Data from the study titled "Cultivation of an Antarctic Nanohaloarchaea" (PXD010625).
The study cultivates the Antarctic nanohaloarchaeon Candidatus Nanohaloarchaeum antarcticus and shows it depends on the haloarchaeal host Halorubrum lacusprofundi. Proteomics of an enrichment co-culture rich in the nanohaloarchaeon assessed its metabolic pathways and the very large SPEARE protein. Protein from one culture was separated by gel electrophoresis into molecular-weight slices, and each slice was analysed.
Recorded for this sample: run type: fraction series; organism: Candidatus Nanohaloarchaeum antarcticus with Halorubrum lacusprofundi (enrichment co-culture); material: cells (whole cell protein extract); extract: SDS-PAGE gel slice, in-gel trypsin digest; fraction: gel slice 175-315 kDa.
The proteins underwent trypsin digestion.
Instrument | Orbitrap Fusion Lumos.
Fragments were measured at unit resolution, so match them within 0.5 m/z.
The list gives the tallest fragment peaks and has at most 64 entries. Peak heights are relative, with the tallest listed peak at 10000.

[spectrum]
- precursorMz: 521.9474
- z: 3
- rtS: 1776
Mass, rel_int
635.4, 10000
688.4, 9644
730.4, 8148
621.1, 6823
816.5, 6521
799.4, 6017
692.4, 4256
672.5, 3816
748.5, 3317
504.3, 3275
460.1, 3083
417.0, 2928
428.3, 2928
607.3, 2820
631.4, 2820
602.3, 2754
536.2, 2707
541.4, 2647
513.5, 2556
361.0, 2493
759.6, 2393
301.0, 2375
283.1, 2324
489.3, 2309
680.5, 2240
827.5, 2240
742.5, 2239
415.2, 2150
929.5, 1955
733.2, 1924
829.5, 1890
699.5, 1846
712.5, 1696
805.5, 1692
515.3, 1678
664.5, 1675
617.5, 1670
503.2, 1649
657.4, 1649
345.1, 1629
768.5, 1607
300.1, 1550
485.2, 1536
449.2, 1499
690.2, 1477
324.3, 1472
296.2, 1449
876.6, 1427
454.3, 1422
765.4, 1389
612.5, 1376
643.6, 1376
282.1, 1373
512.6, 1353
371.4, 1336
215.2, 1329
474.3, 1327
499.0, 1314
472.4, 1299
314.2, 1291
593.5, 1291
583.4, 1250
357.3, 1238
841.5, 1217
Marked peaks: y3 (428.3), y4 (541.4), y5 (688.4), y6 (816.5), y7 (929.5), y10 2+ (621.1), y11 3+ (460.1), y12 2+ (733.2), b3 (324.3), b5 (536.2), b6 (635.4), b7 (748.5), b8 (876.6), b9 2+ (512.6), b7-H2O (730.4), a3 (296.2)
Suggested sequence: VSHPDVIQFIH[Carbamidomethyl]SK
Assignment confidence: 70%
Neutral mass: 1562.820 Da